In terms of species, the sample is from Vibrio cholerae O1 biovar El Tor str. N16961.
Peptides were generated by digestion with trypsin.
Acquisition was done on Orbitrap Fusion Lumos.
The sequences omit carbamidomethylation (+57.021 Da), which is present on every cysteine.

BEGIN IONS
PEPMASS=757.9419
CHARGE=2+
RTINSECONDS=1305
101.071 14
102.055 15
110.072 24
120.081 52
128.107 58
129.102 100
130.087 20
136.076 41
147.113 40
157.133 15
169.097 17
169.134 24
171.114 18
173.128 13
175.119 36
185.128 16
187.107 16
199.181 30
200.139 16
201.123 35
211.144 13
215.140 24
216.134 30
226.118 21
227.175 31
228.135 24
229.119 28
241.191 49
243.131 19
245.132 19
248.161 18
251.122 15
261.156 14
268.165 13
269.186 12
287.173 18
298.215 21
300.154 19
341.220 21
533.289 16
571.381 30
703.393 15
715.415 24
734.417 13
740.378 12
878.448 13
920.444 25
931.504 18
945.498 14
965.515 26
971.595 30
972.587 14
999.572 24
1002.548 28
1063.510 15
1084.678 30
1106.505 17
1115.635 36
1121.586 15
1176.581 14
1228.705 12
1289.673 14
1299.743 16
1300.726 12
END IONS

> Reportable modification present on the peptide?
Nope.

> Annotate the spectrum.
129.102,y1-H2O
147.113,y1
1115.635,y11
216.134,b2
1002.548,y10
130.087,y1-NH3
287.173,b3
931.504,y9
533.289,y5
1299.743,y13
703.393,y7
102.055,E immonium
1228.705,y12

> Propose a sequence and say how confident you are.
SKAILADLGIAESVK - 0.99